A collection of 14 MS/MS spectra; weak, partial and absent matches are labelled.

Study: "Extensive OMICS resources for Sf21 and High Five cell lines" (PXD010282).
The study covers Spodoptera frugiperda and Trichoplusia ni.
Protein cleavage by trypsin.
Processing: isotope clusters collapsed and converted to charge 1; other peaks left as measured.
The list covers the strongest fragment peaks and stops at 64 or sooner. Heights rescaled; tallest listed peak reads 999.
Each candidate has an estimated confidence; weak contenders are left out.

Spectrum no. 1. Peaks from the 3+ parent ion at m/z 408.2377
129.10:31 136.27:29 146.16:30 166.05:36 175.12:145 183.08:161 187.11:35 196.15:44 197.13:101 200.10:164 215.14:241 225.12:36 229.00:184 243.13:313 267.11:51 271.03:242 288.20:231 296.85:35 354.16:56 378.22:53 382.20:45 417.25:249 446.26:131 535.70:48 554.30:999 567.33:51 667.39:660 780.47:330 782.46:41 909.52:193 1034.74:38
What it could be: not identified

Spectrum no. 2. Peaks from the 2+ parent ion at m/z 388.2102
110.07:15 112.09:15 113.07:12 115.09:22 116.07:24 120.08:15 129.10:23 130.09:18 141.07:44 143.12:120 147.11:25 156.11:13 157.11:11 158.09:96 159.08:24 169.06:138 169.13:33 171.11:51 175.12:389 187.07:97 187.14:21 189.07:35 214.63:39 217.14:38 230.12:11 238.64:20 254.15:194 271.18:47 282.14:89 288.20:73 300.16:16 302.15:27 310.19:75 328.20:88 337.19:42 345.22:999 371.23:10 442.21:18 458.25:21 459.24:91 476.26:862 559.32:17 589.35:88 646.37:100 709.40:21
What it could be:
1. EGIMGLR (confidence 95%)
Modifications: none | Elemental formula: C32H58N10O10S | Precursor error: +0.0 ppm | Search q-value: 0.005
Labelled peaks:
112.09 imm. R-NH3
143.12 int. GI-CO
157.11 y1-H2O
158.09 y1-NH3
159.08 a2
169.06 b2-H2O
171.11 int. GI
175.12 y1
187.07 b2
189.07 int. MG
230.12 y4-NH3++
238.64 y4++
271.18 y2-NH3
282.14 b3-H2O
288.20 y2
300.16 b3
302.15 int. GIM
328.20 y3-NH3
345.22 y3
458.25 y4-H2O
459.24 y4-NH3
476.26 y4
589.35 y5
646.37 y6

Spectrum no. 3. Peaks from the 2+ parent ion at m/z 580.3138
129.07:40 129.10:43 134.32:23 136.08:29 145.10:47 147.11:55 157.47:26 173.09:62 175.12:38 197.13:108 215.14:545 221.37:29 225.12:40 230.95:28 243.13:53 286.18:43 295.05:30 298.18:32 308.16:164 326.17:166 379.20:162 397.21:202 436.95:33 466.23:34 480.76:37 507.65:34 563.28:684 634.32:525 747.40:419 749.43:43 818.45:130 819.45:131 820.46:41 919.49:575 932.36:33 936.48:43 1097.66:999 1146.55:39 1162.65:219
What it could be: unassigned

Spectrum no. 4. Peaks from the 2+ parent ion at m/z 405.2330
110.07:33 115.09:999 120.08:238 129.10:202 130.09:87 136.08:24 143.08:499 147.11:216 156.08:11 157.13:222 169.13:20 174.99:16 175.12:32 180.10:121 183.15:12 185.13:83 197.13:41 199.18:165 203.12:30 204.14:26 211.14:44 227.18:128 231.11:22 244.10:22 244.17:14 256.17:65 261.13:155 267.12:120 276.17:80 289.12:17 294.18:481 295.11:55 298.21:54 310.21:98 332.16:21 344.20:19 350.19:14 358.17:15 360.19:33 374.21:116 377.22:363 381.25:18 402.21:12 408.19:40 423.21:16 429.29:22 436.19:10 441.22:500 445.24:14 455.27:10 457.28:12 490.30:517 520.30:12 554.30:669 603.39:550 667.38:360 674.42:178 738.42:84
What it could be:
1. AALLM[Oxidation]FK (confidence 95%)
Modifications: oxidation on M5 | Elemental formula: C38H64N8O9S | Precursor error: -0.3 ppm | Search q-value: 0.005
Labelled peaks:
115.09 a2
120.08 imm. F
129.10 y1-H2O
130.09 y1-NH3
143.08 b2
147.11 y1
157.13 int. AL-CO
185.13 int. AL
199.18 int. LL-CO
227.18 int. LL
256.17 b3
261.13 int. LM[Oxidation]
267.12 int. M[Oxidation]F-CO
276.17 y2-H2O
294.18 y2
295.11 int. M[Oxidation]F
298.21 int. ALL
374.21 int. LLM[Oxidation]
377.22 y3-CH4SO
408.19 int. LM[Oxidation]F
423.21 y3-H2O
441.22 y3
490.30 y4-CH4SO
554.30 y4
603.39 y5-CH4SO
667.38 y5
674.42 y6-CH4SO
738.42 y6

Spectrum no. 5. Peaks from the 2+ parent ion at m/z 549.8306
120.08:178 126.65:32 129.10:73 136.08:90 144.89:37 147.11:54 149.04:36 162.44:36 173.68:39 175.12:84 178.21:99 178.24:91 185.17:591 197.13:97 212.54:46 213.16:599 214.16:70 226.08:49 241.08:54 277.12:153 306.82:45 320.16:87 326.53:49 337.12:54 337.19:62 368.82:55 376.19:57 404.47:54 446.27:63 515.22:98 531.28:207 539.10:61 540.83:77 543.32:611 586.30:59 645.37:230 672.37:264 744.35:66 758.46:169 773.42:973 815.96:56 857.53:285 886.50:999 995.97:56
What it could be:
1. LVITEPVTAR (confidence 95%)
Modifications: none | Elemental formula: C49H87N13O15 | Precursor error: +2.0 ppm | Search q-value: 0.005
Labelled peaks:
175.12 y1
185.17 a2
197.13 int. PV
213.16 b2
446.27 y4
540.83 prec-H2O++
543.32 y5
672.37 y6
773.42 y7
886.50 y8

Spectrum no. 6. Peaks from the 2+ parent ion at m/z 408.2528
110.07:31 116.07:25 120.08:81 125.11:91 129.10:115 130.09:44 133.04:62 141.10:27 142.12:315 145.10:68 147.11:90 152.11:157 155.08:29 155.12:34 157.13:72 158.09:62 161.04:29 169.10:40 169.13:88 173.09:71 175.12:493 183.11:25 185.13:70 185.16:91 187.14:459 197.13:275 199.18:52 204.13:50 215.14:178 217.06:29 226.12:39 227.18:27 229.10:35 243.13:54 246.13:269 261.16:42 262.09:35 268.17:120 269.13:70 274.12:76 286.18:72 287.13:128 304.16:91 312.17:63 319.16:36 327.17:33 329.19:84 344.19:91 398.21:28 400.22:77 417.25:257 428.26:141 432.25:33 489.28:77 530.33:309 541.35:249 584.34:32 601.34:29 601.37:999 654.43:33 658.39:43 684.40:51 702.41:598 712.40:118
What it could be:
1. LTALIER (confidence 85%)
Modifications: none | Elemental formula: C36H66N10O11 | Precursor error: -0.3 ppm
Labelled peaks:
145.10 int. TA-CO
155.08 int. TA-H2O
157.13 int. AL-CO
158.09 y1-NH3
173.09 int. TA
175.12 y1
185.13 int. AL
187.14 a2
197.13 b2-H2O
199.18 int. LI-CO
215.14 b2
227.18 int. LI
243.13 int. IE
268.17 b3-H2O
286.18 b3
287.13 y2-NH3
304.16 y2
400.22 y3-NH3
417.25 y3
530.33 y4
584.34 y5-NH3
601.37 y5
684.40 y6-H2O
702.41 y6

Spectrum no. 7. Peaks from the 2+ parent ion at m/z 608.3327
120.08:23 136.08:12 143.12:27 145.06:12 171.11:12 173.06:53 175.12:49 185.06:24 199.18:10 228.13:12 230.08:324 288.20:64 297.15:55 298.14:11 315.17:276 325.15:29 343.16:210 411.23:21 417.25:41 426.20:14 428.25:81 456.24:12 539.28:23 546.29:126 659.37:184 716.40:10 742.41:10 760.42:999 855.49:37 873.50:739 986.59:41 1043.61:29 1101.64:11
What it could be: unknown

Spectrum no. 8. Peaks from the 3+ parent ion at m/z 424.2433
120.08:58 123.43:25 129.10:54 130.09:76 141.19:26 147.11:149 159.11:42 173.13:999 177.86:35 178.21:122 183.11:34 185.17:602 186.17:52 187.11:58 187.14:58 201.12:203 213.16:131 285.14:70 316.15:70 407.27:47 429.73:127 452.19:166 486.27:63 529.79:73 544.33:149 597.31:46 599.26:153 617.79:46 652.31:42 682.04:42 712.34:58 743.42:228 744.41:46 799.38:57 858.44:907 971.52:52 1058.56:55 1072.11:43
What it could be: no peptide assigned

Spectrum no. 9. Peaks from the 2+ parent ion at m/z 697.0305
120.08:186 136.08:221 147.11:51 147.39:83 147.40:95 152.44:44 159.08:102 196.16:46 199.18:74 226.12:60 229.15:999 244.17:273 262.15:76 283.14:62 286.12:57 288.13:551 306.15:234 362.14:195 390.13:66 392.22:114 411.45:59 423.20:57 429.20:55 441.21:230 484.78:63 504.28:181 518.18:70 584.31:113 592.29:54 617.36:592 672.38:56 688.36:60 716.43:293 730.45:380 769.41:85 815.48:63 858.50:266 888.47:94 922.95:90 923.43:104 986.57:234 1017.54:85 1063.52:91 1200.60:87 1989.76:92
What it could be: no peptide assigned

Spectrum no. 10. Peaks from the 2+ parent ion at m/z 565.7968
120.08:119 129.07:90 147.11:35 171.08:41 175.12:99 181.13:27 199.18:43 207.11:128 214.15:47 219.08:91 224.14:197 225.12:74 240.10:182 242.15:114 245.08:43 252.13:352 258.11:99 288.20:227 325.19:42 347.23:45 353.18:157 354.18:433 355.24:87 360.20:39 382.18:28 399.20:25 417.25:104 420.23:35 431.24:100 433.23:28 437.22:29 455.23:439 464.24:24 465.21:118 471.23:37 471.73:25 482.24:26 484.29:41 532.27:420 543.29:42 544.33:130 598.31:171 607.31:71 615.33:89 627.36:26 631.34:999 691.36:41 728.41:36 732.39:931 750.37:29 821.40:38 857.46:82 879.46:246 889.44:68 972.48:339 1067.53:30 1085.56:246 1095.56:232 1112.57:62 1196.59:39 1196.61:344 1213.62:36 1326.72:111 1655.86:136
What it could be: no reliable match

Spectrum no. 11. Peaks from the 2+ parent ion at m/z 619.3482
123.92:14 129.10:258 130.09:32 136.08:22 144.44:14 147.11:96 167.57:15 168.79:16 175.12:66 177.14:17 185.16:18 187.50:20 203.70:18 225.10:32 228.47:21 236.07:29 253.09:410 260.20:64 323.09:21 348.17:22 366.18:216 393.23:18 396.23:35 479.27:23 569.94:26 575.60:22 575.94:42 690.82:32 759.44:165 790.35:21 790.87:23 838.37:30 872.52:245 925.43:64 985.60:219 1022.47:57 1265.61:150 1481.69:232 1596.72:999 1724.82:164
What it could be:
1. DHLIGNNTLLK (confidence 95%)
Modifications: none | Elemental formula: C54H92N16O17 | Precursor error: -0.6 ppm | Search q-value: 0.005
Labelled peaks:
129.10 y1-H2O
130.09 y1-NH3
147.11 y1
225.10 a2
253.09 b2
260.20 y2
348.17 b3-H2O
366.18 b3
479.27 b4
759.44 y7
872.52 y8
985.60 y9

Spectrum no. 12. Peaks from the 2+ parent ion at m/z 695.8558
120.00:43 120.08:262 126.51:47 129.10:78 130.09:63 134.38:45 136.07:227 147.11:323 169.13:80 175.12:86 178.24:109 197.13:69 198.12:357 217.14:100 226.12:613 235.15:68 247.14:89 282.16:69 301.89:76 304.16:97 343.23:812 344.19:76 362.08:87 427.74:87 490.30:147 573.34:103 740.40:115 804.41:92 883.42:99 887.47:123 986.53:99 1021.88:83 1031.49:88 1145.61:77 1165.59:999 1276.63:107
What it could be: not identified

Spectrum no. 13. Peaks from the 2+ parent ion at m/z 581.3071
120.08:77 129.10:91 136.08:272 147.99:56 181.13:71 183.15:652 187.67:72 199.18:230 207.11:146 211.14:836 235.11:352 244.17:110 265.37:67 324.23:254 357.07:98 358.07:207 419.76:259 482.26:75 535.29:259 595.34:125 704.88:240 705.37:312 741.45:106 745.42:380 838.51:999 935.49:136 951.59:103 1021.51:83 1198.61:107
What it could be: no reliable match

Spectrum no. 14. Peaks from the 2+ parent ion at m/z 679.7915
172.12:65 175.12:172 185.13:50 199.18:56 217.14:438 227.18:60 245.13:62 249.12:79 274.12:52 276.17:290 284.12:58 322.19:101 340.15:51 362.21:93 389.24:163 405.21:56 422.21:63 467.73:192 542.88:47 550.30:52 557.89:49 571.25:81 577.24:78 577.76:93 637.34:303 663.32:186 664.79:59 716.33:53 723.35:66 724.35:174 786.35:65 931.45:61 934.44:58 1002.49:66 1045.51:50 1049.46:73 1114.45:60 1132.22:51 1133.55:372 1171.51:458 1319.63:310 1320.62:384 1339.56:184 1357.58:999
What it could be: no confident match